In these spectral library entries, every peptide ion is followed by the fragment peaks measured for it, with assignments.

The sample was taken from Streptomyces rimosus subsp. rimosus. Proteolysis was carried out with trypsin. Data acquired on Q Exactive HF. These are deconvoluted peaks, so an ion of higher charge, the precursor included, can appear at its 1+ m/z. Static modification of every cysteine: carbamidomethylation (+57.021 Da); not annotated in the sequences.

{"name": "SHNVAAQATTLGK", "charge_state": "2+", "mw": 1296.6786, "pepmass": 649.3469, "peaks": {"102.056": 11, "110.072": [11, "imm H"], "129.103": [14, "y1-H2O"], "130.087": [8, "y1-NH3"], "147.113": [14, "y1"], "155.082": [7, "int AT-H2O"], "166.061": 6, "167.093": 4, "173.092": [12, "int AT"], "175.119": 7, "179.093": 3, "183.077": 9, "186.124": [6, "y2-H2O"], "195.088": 5, "197.104": [12, "a2"], "201.087": 12, "204.135": [22, "y2"], "207.088": [4, "b2-H2O"], "208.072": 14, "215.139": [3, "int TL"], "225.099": [100, "b2"], "271.141": [3, "int AAQ"], "272.173": 13, "312.119": 8, "317.219": [10, "y3"], "321.131": [5, "b3-H2O"], "322.114": [3, "b3-NH3"], "330.130": 16, "339.142": [39, "b3"], "379.170": 4, "397.207": 4, "410.216": [6, "a4"], "418.266": [9, "y4"], "425.209": 4, "428.712": 4, "434.225": 6, "438.210": [17, "b4"], "482.241": [3, "b10-H2O++"], "485.254": 5, "505.262": 7, "509.247": [9, "b5"], "519.315": [8, "y5"], "540.771": 6, "549.775": 3, "555.292": 3, "580.282": [7, "b6"], "590.353": [9, "y6"], "632.304": 3, "640.811": 10, "642.321": 13, "708.342": [6, "b7"], "718.407": [6, "y7"], "757.348": 21, "779.382": [6, "b8"], "789.447": [15, "y8"], "856.415": 28, "860.484": [28, "y9"], "945.452": 7, "959.553": [15, "y10"], "969.501": 11, "1073.595": [30, "y11"], "1098.543": 6, "1210.658": [8, "y12"], "1244.639": 4}}
How sure: very strong, 99%

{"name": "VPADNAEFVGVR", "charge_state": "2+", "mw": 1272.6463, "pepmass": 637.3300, "peaks": {"101.072": 5, "102.056": [4, "imm E"], "110.072": 12, "120.081": [7, "imm F"], "129.103": 11, "141.103": 27, "147.113": 4, "158.093": [5, "y1-NH3"], "159.077": 5, "169.098": 23, "169.134": [21, "a2"], "173.093": 5, "173.129": 5, "175.120": [34, "y1"], "187.072": 4, "187.145": 6, "197.129": [20, "b2"], "199.181": 77, "201.088": 5, "215.140": 9, "219.115": 5, "227.176": 57, "244.092": 10, "284.125": [22, "int PAD"], "298.178": 4, "315.130": [7, "int NAE"], "317.195": 6, "331.209": [17, "y3"], "353.146": 5, "375.237": 15, "381.141": 6, "398.166": [8, "int PADN"], "430.279": [9, "y4"], "450.217": 5, "469.201": 5, "470.241": 5, "487.264": 23, "533.269": 17, "560.276": 4, "577.349": [24, "y5"], "584.382": 5, "586.333": 15, "662.312": 19, "685.400": 13, "706.391": [31, "y6"], "733.349": 26, "777.428": [24, "y7"], "813.460": 16, "834.397": 42, "874.445": [4, "y8-NH3"], "891.470": [32, "y8"], "899.427": 4, "935.445": 61, "960.525": 8, "980.595": 8, "1006.498": [58, "y9"], "1029.516": 4, "1030.529": 9, "1048.530": 71, "1060.512": [7, "y10-NH3"], "1077.535": [81, "y10"], "1157.564": [16, "y11-NH3"], "1174.588": [100, "y11"], "1273.658": [77, "parent"]}}
How sure: very strong, 99%

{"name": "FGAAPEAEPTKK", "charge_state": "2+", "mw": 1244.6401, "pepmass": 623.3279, "peaks": {"86.097": 3, "101.107": [1, "imm K"], "110.072": 5, "120.081": [13, "imm F"], "129.103": [24, "y1-H2O"], "130.085": [2, "y1-NH3"], "136.076": 5, "141.102": 2, "147.113": [4, "y1"], "169.097": 2, "175.119": 13, "177.101": [1, "a2"], "187.071": 1, "191.080": 2, "197.164": 2, "199.108": 2, "200.103": [2, "int GAA"], "204.134": 1, "205.098": [18, "b2"], "215.140": 2, "224.176": 1, "227.101": 2, "231.113": 3, "237.123": 2, "242.187": 2, "257.140": 2, "271.177": 2, "276.135": [38, "b3"], "284.126": 2, "290.145": 3, "298.141": [2, "int APE"], "302.150": 2, "310.175": 2, "319.176": [5, "a4"], "327.204": [5, "int PTK"], "336.120": 5, "343.210": 4, "347.172": [3, "b4"], "427.182": [2, "int PEAE"], "434.238": 1, "451.267": 18, "455.295": [1, "y4-H2O"], "473.309": [10, "y4"], "485.767": [3, "y9++"], "559.300": 4, "595.362": 2, "605.291": 1, "606.290": 2, "614.271": 2, "670.266": 1, "673.387": [6, "y6"], "753.373": 3, "802.428": [3, "y7"], "815.378": 2, "836.346": 2, "881.458": 1, "899.484": [64, "y8"], "902.423": 3, "907.368": 2, "970.522": [3, "y9"], "1004.436": 26, "1041.536": 1, "1098.558": 3, "1245.623": 100}}
How sure: very strong, 99%

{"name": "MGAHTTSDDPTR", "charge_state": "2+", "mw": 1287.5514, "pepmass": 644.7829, "peaks": {"104.054": [4, "imm M"], "106.042": 2, "110.065": 1, "110.072": [38, "imm H"], "129.103": 3, "158.093": [1, "y1-NH3"], "173.884": 1, "175.120": [19, "y1"], "181.110": [4, "int AH-CO"], "182.082": 1, "189.071": [7, "b2"], "191.078": 3, "191.097": 3, "195.089": 3, "208.822": 1, "209.104": [6, "int AH"], "239.116": [5, "int HT"], "248.116": 2, "260.108": [1, "b3"], "266.128": [2, "int GAH"], "277.676": 1, "281.110": 2, "294.122": 1, "311.184": 1, "356.196": [4, "y3-NH3"], "369.171": [19, "a4"], "373.221": [100, "y3"], "386.180": 8, "397.168": [13, "b4"], "470.225": 1, "480.207": [3, "b5-H2O"], "488.250": [14, "y4"], "498.220": [6, "b5"], "536.757": 1, "549.273": 2, "561.751": 2, "570.259": [4, "y11-H2O++"], "581.266": 7, "603.277": [2, "y5"], "613.319": 17, "622.780": 1, "636.801": 2, "639.243": 3, "657.253": 5, "690.308": [8, "y6"], "759.814": 1, "791.356": [28, "y7"], "840.473": 2, "874.394": [3, "y8-H2O"], "892.403": [40, "y8"], "898.338": [8, "b9-H2O"], "904.465": 2, "916.348": [14, "b9"], "928.284": 1, "1011.457": [19, "y9-H2O"], "1029.468": [17, "y9"], "1082.491": [5, "y10-H2O"], "1157.527": [7, "y11"], "1252.545": 5, "1270.554": 24, "1289.643": 34}}
How sure: very strong, 99%